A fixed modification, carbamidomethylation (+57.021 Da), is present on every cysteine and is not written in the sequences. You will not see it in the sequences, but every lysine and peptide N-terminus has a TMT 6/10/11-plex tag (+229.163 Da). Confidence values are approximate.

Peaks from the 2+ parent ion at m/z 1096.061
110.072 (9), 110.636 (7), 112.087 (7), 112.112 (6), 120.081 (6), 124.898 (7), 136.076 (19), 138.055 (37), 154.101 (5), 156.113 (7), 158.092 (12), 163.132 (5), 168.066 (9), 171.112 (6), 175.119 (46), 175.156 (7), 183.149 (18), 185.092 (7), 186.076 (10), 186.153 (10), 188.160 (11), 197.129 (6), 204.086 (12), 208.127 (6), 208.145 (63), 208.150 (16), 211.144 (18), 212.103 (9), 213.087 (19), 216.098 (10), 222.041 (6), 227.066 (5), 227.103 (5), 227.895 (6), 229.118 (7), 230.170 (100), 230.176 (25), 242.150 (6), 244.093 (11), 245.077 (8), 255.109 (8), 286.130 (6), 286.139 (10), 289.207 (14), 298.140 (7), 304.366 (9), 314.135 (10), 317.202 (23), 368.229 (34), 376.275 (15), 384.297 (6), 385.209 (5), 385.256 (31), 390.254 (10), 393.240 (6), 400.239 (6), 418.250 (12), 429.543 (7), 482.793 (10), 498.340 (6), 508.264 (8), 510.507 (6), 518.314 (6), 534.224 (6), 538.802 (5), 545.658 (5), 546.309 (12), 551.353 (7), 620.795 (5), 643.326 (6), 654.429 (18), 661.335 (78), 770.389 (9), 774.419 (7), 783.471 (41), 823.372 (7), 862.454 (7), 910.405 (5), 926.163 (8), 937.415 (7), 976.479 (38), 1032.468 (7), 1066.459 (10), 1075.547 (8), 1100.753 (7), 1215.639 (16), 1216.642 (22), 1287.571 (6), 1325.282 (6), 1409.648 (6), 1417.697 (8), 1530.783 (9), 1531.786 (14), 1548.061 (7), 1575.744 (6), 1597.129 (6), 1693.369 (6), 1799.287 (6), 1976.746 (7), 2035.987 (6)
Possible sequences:
1. STQDLSDVSMDEVGIPLR [99%]
Calculated mass: 2190.1041 Da; Matched intensity: 47%; Cleavages seen: 12 of 17; Source protein: Sorbin and SH3 domain-containing protein 1 (SORBS1, Q9BX66); Residues: 369-386; Observed mass: 2190.107 Da
Identified fragments:
imm. R-NH3 112.09
y1-NH3 158.09
y1 175.12
whole tag 230.17
int EVG 286.14
a1 289.21
b1 317.20
y3-NH3 368.23
y3 385.26
a2 390.25
b2-H2O 400.24
b2 418.25
y4 498.34
a3 518.31
b3 546.31
b4-H2O 643.33
y6 654.43
b4 661.34
b5 774.42
y7 783.47
b7 976.48
b8 1075.55
y11 1215.64
y11 13C 1216.64
y13 1417.70
y14 1530.78
y14 13C 1531.79

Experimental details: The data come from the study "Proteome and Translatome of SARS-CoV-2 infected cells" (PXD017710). The sample analysed here came from Homo sapiens. Experimental condition: run type: fraction series; material: cells; fraction: 2. enzyme=trypsin. MS/MS on Q Exactive HF, fragmentation by HCD.